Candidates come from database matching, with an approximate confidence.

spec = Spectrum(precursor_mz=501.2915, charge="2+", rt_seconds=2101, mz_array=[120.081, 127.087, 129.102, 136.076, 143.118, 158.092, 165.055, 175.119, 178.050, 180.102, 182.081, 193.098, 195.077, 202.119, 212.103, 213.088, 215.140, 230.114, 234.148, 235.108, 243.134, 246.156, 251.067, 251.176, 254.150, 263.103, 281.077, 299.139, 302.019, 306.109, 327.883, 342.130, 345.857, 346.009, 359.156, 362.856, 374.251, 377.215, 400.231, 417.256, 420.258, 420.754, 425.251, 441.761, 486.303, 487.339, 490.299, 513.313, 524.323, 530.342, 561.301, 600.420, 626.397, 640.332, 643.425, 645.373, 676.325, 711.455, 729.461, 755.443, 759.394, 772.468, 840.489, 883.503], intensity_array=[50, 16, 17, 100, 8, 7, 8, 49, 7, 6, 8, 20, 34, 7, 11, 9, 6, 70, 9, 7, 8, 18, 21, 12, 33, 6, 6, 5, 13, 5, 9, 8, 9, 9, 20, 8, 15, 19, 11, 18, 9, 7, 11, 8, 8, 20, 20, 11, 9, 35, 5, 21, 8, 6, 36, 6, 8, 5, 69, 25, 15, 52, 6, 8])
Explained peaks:
230.11  b2
772.47  y6
175.12  y1
643.43  y5
530.34  y4
755.44  y6-NH3
359.16  b3
246.16  y2
417.26  y3
400.23  y3-NH3
513.31  y4-NH3
212.10  b2-H2O
213.09  b2-NH3
342.13  b3-NH3
626.40  y5-NH3
441.76  y7-H2O^2
883.50  y7-NH3
158.09  y1-NH3
202.12  a2
Ranking:
#1 TQELLK[Carbamyl]AR	90%
Modifications: carbamylation on K6
Monoisotopic mass: 1000.5665 Da
Precursor error: +1.9 ppm
Share of listed intensity explained: 37%
Bond coverage: 6 of 7
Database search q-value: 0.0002
From protein: N-acetylglucosaminyl deacetylase, LmbE family (GCM10007049_28120, A0A918Q422)
Precursor neutral mass: 1000.568 Da

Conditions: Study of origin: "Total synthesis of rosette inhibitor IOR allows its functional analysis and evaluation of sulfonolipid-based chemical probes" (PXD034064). Enzymatic digestion was performed using trypsin.